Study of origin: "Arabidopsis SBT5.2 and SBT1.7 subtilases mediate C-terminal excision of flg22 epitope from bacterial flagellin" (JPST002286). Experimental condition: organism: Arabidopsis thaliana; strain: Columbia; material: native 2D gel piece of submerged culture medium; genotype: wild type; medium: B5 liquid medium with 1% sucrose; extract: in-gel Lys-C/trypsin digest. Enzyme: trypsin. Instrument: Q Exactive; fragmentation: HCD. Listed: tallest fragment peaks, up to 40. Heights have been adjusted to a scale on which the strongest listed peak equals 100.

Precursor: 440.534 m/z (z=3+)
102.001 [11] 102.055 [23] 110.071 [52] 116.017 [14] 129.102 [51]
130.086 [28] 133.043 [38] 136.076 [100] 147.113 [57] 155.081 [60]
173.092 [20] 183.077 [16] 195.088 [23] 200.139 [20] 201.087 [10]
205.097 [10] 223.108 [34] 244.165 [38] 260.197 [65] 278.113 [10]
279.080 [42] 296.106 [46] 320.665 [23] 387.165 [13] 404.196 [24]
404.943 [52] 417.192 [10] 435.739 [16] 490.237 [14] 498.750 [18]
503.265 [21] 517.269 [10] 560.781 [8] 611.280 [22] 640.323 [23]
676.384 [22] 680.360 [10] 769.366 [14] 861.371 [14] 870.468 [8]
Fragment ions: 147.11 -> y1 +K | 244.17 -> y2 +P | 404.20 -> y3 +C(+57.02) | 503.27 -> y4 +V | 640.32 -> y5 +H | 320.67 -> y5^2 | 769.37 -> y6 +E | 498.75 -> y8^2 +NL | 129.10 -> y1-H2O | 130.09 -> y1-NH3 | 387.17 -> y3-NH3 | 490.24 -> y8-NH3^2 | 133.04 -> a1 | 296.11 -> a2 | 278.11 -> internal YN | 102.06 -> immonium E | 110.07 -> immonium H | 136.08 -> immonium Y
Best match: C(+57.02)YNLEHVC(+57.02)PK, 0.99
Elemental formula: C56H86N16O17S2
Theoretical neutral mass: 1318.5798 Da
Matched intensity: 55%
Observed mass: 1318.580 Da
Order taken from the database: C1-Y2, N3-L4